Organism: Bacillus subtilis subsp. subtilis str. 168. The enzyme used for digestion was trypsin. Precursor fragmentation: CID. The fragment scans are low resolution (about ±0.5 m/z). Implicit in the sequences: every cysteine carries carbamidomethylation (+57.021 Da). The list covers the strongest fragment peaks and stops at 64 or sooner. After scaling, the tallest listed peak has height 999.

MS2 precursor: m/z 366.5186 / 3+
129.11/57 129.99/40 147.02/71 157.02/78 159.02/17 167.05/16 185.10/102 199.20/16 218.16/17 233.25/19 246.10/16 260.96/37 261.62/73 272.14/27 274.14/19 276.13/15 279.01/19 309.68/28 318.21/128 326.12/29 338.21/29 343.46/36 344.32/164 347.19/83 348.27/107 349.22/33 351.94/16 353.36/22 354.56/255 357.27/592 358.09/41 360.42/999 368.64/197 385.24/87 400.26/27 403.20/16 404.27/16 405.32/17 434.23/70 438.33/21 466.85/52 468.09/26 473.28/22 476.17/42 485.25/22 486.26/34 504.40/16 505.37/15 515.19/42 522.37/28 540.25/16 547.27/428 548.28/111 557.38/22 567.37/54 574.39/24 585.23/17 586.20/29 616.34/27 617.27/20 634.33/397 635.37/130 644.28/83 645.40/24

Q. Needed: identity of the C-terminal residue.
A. That is lysine (K).

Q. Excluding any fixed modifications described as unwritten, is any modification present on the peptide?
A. No.

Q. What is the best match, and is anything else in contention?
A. ETMTIHHTK
P(correct): 99%
Next best: none close

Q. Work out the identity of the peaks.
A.
147.02,y1
385.24,y3
522.37,y4
261.62,y4++
368.64,y6++
434.23,y7++
357.27,b6++
129.11,y1-H2O
348.27,b6-H2O++
318.21,y5++ or b8+++

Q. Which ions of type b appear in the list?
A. b6.